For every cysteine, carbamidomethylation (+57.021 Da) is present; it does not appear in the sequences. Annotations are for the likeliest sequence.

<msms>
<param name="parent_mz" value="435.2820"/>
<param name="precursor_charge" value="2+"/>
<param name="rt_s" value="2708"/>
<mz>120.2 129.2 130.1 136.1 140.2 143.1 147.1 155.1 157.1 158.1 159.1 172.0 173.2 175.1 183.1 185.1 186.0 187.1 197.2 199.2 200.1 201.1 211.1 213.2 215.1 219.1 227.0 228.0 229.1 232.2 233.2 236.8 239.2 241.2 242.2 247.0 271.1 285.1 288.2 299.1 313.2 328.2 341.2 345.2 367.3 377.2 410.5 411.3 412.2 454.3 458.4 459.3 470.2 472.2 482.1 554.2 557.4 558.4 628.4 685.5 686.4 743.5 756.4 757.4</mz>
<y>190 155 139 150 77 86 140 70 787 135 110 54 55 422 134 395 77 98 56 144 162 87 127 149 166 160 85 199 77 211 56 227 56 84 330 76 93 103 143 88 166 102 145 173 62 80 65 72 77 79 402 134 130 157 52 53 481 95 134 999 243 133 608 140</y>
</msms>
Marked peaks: a2 or y1-H2O (157.1) | y1 (175.1) | b2 (185.1) | y2-NH3 (215.1) | y2 (232.2) | b3 (242.2) | b4 (313.2) | y3-NH3 (328.2) | y3 (345.2) | b5 (412.2) | y4 (458.4) | y4 13C (459.3) | y5 (557.4) | y5 13C (558.4) | y6 (628.4) | y7 (685.5) | y7 13C (686.4) | y8 (756.4) | y8 13C (757.4)
Best match: LAGAVLIGR (0.99)
PTMs: none
Chemical formula: C39H72N12O10
Error: +0.0 ppm
Intensity explained: 55%
Bond coverage: 8 of 8
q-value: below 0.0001
Protein match: UDP-N-acetylmuramoylalanine--D-glutamate ligase (murD, A0R018)
Position in protein: 378-386
Organism: Mycolicibacterium smegmatis
Precursor neutral mass: 868.549 Da
Residues the ladder does not order: none

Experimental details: Species of origin: Mycolicibacterium smegmatis. Sample conditions: material: whole cells; medium: Middlebrook 7H9; time: mid-exponential phase (OD600 0.8); genotype: nagA deletion mutant. The protein sample was treated with trypsin for digestion. MS instrument: Orbitrap Fusion. Fragments were measured at unit resolution, so match them within 0.5 m/z.